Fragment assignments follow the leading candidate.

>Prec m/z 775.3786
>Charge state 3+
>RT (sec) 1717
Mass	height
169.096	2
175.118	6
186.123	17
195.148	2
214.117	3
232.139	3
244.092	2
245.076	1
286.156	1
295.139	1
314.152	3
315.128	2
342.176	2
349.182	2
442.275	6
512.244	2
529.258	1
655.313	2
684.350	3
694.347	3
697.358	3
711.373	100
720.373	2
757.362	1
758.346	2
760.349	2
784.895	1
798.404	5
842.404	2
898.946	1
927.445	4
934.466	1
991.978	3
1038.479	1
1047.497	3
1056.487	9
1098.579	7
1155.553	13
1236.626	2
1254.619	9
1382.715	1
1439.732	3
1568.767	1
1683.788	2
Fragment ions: 175.118 (y1 +R), 349.182 (y3 +SS), 512.244 (y4 +Y), 697.358 (y6 +GK), 798.404 (y7 +T), 927.445 (y8 +E), 1056.487 (y9 +E), 1155.553 (y10 +V), 1254.619 (y11 +V), 1382.715 (y12 +K), 1439.732 (y13 +G), 720.373 (y13^2+), 1568.767 (y14 +E), 784.895 (y14^2+), 1683.788 (y15 +D), 842.404 (y15^2+), 898.946 (y16^2+ +I), 934.466 (y17^2+ +A), 991.978 (y18^2+ +D), 214.117 (b2 +NV), 342.176 (b3 +Q), 1038.479 (y9-H2O), 1236.626 (y11-H2O), 711.373 (y13-H2O^2+), 1047.497 (y19-NH3^2+), 186.123 (a2), 244.092 (int. QD), 245.076 (int. DE), 315.128 (int. QDA)
Rank 1: NVQDAIDEGKVVEETGKYSSR [secure, 99%]
PTMs: none
Chemical formula: C97H158N28O38
Monoisotopic mass: 2323.1292 Da
Matched intensity: 84%
Bonds covered: 17 of 20
From protein: Sulfate adenylyltransferase subunit 2 (Fjoh_1502, A5FJT4)
Species: Flavobacterium johnsoniae

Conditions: The sample comes from Flavobacterium johnsoniae UW101. Experimental condition: strain: UW101; material: soluble fraction; extract: SDS-PAGE gel bands, trypsin digest. The digesting enzyme was trypsin. Instrument for these spectra: Orbitrap Fusion Lumos.